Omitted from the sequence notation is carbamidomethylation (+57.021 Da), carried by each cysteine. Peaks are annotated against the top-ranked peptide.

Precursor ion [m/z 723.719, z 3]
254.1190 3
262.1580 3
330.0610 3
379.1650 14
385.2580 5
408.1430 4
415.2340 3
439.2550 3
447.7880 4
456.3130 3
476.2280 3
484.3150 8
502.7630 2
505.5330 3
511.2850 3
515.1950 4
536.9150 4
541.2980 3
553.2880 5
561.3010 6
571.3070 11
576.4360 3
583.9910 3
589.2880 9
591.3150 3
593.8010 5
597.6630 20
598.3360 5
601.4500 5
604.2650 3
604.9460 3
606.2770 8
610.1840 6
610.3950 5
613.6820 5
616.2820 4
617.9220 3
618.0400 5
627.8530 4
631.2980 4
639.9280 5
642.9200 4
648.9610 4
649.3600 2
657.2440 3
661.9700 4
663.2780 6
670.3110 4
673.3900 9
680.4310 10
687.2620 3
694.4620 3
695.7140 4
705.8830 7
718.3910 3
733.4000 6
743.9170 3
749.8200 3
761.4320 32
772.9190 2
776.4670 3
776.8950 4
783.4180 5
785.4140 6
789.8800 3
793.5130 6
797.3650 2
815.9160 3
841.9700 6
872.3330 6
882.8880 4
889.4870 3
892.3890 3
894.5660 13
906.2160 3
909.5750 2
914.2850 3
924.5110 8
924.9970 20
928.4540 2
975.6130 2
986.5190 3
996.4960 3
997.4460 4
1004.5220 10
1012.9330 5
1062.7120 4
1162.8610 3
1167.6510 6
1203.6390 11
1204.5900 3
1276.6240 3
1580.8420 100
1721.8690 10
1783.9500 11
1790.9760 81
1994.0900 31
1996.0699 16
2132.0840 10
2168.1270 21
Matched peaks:
* 606.2770 = y6+
* 593.8010 = y11++
* 1580.8420 = y15+
* 1790.9760 = y17+
* 924.5110 = y18++
* 379.1650 = b4+
* 589.2880 = b6+
* 783.4180 = b8+
* 733.4000 = y14-H2O++
* 561.3010 = b11-H2O++
* 415.2340 = int(FGPI)
Peptide candidates:
* SSFGPIPPSLRDPIVSAGSER	90%
Theoretical neutral mass: 2168.1226 Da; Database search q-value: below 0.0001; Measured neutral mass: 2168.135 Da; Order not shown by the fragments: S1-F3, P5-I6, S9-L10, R11-V15, S16-R21
Probable second peptide in the scan: KIELPVITGSENESAIDINK, 3+, precursor 724.06. Ions: b4+ 484.3150, y6+ 673.3900, b6+ 680.4310, b8+ 894.5660

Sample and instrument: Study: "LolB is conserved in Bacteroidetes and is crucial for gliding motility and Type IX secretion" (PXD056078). In terms of species, the sample is from Flavobacterium johnsoniae. Digestion: trypsin. Tandem mass spectra were obtained on timsTOF Pro.